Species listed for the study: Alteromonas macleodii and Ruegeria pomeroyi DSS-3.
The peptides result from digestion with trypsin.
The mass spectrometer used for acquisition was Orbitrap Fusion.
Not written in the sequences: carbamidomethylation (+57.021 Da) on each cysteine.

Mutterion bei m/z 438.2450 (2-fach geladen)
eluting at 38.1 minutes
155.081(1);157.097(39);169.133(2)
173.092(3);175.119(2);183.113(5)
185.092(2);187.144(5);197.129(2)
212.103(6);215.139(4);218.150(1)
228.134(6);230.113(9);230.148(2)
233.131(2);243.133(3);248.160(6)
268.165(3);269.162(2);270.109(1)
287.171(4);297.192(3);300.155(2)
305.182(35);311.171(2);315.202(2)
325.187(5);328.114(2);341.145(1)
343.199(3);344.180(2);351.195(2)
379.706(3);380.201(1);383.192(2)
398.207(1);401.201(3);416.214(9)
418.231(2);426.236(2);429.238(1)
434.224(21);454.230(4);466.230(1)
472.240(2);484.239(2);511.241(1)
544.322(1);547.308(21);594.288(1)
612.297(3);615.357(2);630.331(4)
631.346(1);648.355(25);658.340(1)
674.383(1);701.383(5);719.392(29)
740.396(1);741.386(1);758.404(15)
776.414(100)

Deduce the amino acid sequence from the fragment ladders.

The precursor's neutral mass is 874.475 Da, given m/z 438.2450 and charge 2+.

The y ions, taken from the C-terminus, build up from water plus a proton (19.018):
y2 248.160: +229.142 = possibly K + T
y3 305.182: +57.022 = G
y4 434.224: +129.042 = E
y5 547.308: +113.084 = L/I
y6 648.355: +101.047 = T
y7 719.392: +71.037 = A
y8 776.414: +57.022 = G
Intact peptide (MH+) less the final y ion: 99.07 = V

Take a proton (1.007) as the start and read the b series from the N-terminus:
b ion 157.097: +156.090 = possibly R, or G + V
b ion 228.134: +71.037 = A

Result: VGATLEG[229.142], incomplete where a mass is shown. Mass does not tell L from I, so L stands for either.

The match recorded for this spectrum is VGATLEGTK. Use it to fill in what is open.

TK weighs 229.143, for the gap of 229.142.
Peptide mass: 874.476 Da (calculated).

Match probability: 99%
Peak annotations: 155.081 [int. AT-H2O]; 157.097 [b2]; 173.092 [int. AT]; 187.144 [int. TL-CO]; 197.129 [int. TL-H2O]; 212.103 [int. GAT-H2O]; 215.139 [int. TL]; 228.134 [b3]; 230.113 [int. GAT]; 230.148 [y2-H2O]; 243.133 [int. LE]; 248.160 [y2]; 287.171 [y3-H2O]; 300.155 [int. LEG]; 305.182 [y3]; 311.171 [b4-H2O]; 343.199 [int. GATL]; 344.180 [int. TLE]; 351.195 [y7-H2O^2]; 379.706 [y8-H2O^2]; 380.201 [y8-NH3^2]; 401.201 [int. TLEG]; 416.214 [y4-H2O]; 429.238 [precursor-H2O^2]; 434.224 [y4]; 547.308 [y5]; 648.355 [y6]; 701.383 [y7-H2O]; 719.392 [y7]; 758.404 [y8-H2O]; 776.414 [y8]